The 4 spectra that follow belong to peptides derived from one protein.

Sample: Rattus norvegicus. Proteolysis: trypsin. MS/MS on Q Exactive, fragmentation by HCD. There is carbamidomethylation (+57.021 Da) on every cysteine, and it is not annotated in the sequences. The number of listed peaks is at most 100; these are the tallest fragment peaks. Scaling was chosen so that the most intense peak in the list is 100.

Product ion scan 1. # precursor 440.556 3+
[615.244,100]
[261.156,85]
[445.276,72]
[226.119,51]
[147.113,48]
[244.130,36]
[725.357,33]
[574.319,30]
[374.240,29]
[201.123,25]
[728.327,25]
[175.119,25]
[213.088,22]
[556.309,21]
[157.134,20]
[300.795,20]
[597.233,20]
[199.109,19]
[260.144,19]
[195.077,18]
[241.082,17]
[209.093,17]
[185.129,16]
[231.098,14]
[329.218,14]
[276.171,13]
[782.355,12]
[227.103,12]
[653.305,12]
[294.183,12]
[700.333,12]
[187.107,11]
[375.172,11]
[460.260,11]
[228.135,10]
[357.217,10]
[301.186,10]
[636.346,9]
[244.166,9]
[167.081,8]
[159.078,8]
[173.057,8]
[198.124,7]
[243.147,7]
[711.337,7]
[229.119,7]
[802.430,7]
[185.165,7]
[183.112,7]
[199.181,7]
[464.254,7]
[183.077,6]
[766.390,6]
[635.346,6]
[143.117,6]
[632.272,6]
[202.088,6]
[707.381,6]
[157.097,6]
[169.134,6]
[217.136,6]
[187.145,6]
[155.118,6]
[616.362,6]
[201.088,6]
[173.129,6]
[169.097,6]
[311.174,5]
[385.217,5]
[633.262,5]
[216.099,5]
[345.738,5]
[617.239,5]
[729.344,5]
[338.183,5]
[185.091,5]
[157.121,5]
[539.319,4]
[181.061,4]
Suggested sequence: EEMKDIEALNK (0.99)
Assignments: 147.113 [y1] | 157.134 [int AL-CO] | 183.077 [int EA-H2O] | 185.129 [int AL] | 201.088 [int EA] | 201.123 [int DI-CO] | 228.135 [int LN] | 229.119 [int DI] | 231.098 [a2] | 241.082 [b2-H2O] | 243.147 [y2-H2O] | 244.130 [y2-NH3] | 260.144 [int MK] | 261.156 [y2] | 357.217 [y3-NH3] | 374.240 [y3] | 375.172 [int MKD] | 445.276 [y4] | 556.309 [y5-H2O] | 574.319 [y5] | 615.244 [b5-H2O] | 728.327 [b6-H2O] | 802.430 [y7]

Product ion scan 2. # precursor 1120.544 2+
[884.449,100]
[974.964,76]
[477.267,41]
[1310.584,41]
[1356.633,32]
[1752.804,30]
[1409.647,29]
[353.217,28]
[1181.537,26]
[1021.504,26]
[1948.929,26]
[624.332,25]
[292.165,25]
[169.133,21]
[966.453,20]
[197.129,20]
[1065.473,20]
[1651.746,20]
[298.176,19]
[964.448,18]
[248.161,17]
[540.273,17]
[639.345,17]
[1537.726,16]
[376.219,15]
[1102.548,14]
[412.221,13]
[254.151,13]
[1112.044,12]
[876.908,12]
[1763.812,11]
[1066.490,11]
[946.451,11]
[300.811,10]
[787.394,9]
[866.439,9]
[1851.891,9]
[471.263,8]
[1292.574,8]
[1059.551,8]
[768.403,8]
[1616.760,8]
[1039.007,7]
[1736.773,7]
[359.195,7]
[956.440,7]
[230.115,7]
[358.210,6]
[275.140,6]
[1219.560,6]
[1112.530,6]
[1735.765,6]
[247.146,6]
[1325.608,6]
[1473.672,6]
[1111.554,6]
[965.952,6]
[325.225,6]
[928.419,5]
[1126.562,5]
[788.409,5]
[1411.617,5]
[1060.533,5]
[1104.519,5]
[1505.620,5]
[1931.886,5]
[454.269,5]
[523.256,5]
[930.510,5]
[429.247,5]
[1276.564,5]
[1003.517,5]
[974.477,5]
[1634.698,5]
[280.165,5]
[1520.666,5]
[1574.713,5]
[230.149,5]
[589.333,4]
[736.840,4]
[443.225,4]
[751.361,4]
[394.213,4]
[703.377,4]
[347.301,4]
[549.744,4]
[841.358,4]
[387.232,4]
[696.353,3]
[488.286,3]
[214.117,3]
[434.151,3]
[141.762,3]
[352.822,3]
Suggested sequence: YKPVTNQVECHPYFTQTK (0.99)
Assignments: 169.133 [int PV-CO] | 197.129 [int PV] | 230.115 [int TQ] | 230.149 [y2-H2O] | 248.161 [y2] | 275.140 [b2-NH3] | 280.165 [int PVT-H2O] | 292.165 [b2] | 298.176 [int PVT] | 325.225 [int KPV] | 358.210 [y3-H2O] | 359.195 [y3-NH3] | 376.219 [y3] | 412.221 [int PVTN] | 443.225 [int VTNQ] | 471.263 [b4-NH3] | 477.267 [y4] | 488.286 [b4] | 540.273 [int PVTNQ] | 589.333 [b5] | 624.332 [y5] | 639.345 [int PVTNQV] | 703.377 [b6] | 787.394 [y6] | 866.439 [y7-H2O] | 876.908 [y14^2] | 884.449 [y7] | 930.510 [b8] | 965.952 [y16-H2O^2] | 966.453 [y16-NH3^2] | 974.964 [y16^2] | 1003.517 [y8-H2O] | 1021.504 [y8] | 1039.007 [y17^2] | 1059.551 [b9] | 1111.554 [precursor-H2O^2] | 1112.044 [precursor-NH3^2] | 1181.537 [y9] | 1219.560 [b10] | 1292.574 [y10-H2O] | 1310.584 [y10] | 1356.633 [b11] | 1409.647 [y11] | 1520.666 [y12-NH3] | 1537.726 [y12] | 1616.760 [b13] | 1634.698 [y13-NH3] | 1651.746 [y13] | 1735.765 [y14-NH3] | 1736.773 [y14-NH3 M+1] | 1752.804 [y14] | 1763.812 [b14] | 1851.891 [y15] | 1931.886 [y16-NH3] | 1948.929 [y16]

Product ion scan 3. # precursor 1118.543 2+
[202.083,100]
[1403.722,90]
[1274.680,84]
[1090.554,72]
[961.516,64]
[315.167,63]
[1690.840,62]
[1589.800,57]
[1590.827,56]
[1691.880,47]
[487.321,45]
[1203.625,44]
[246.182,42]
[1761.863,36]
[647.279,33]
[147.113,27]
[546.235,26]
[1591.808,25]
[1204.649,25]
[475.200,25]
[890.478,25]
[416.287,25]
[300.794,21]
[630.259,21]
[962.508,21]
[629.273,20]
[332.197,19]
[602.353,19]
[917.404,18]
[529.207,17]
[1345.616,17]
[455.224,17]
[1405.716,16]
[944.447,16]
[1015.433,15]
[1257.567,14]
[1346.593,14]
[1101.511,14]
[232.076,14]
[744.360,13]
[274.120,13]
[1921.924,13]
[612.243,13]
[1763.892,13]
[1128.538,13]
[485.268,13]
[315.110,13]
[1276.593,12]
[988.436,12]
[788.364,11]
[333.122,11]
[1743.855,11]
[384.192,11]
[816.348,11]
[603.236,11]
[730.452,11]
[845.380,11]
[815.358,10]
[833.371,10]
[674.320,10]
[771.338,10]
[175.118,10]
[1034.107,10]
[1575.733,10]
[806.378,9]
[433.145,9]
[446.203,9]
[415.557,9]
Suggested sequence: SNLCATWEALEACKDAGLVK (0.99)
Assignments: 147.113 [y1] | 202.083 [b2] | 232.076 [int CA] | 246.182 [y2] | 274.120 [int LC] | 315.110 [int CAT-H2O] | 315.167 [b3] | 333.122 [int CAT] | 416.287 [y4] | 475.200 [b4] | 487.321 [y5] | 529.207 [b5-NH3] | 546.235 [b5] | 602.353 [y6] | 629.273 [b6-H2O] | 630.259 [b6-NH3] | 647.279 [b6] | 730.452 [y7] | 815.358 [b7-H2O] | 816.348 [b7-NH3] | 833.371 [b7] | 890.478 [y8] | 961.516 [y9] | 1015.433 [b9-H2O] | 1090.554 [y10] | 1203.625 [y11] | 1257.567 [b11-H2O] | 1274.680 [y12] | 1346.593 [b12] | 1403.722 [y13] | 1589.800 [y14] | 1690.840 [y15] | 1743.855 [y16-H2O] | 1761.863 [y16] | 1921.924 [y17]

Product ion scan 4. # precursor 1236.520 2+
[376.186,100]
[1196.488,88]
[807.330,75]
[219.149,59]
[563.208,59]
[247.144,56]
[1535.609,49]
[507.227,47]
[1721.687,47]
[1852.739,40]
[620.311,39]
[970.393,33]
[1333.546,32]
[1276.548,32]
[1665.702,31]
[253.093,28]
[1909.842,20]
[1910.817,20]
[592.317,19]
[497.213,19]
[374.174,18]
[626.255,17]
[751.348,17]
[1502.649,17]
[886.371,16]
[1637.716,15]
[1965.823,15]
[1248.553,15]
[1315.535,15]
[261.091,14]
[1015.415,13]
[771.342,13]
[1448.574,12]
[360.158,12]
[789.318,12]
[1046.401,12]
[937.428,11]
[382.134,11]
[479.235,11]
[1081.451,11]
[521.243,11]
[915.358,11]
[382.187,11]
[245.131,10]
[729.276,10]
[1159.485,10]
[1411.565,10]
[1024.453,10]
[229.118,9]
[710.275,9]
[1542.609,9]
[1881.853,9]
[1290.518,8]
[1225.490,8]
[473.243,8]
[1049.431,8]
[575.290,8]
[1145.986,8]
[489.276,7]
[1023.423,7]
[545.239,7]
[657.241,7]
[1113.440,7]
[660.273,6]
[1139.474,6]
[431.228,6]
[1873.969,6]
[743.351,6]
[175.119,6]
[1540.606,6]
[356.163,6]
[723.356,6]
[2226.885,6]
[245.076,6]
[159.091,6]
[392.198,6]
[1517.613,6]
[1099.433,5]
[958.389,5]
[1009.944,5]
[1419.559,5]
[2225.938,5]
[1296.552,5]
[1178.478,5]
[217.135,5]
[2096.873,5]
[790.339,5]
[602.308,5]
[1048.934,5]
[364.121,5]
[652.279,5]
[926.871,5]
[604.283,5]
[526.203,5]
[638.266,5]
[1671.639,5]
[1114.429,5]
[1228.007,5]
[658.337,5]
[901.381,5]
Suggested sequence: FVEMLMWSDHPEYPFHDEY (0.99)
Assignments: 159.091 [immonium W] | 217.135 [int ML-CO] | 219.149 [a2] | 229.118 [int VE] | 245.076 [int DE] | 245.131 [int ML] | 247.144 [b2] | 253.093 [int DH] | 261.091 [int EM] | 356.163 [int EML-H2O] | 360.158 [int VEM] | 374.174 [int EML] | 376.186 [b3] | 382.134 [int HDE] | 382.187 [int PFH] | 473.243 [int VEML] | 479.235 [a4] | 497.213 [int PFHD] | 507.227 [b4] | 526.203 [int WSDH] | 563.208 [y4] | 592.317 [a5] | 602.308 [b5-H2O] | 620.311 [b5] | 626.255 [int PFHDE] | 710.275 [y5] | 723.356 [a6] | 751.348 [b6] | 771.342 [int PEYPFH] | 789.318 [y6-H2O] | 807.330 [y6] | 926.871 [y14^2] | 937.428 [b7] | 970.393 [y7] | 1024.453 [b8] | 1048.934 [y16^2] | 1049.431 [y16^2 M+1] | 1081.451 [b17^2] | 1099.433 [y8] | 1113.440 [y17^2] | 1139.474 [b9] | 1145.986 [b18^2] | 1178.478 [y9-H2O] | 1196.488 [y9] | 1228.007 [precursor-NH3^2] | 1248.553 [a10] | 1276.548 [b10] | 1315.535 [y10-H2O] | 1333.546 [y10] | 1448.574 [y11] | 1502.649 [b12] | 1517.613 [y12-H2O] | 1535.609 [y12] | 1637.716 [a13] | 1665.702 [b13] | 1721.687 [y13] | 1852.739 [y14] | 1909.842 [b15] | 1965.823 [y15] | 2096.873 [y16]

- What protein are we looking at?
  Aldo-keto reductase family 1 member D1 (Akr1d1, P31210).

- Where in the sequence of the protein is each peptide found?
  SNLCATWEALEACKDAGLVK (144-163), YKPVTNQVECHPYFTQTK (186-203), EEMKDIEALNK (294-304), FVEMLMWSDHPEYPFHDEY (308-326).

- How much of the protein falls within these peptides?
  21% (68 of 326 residues).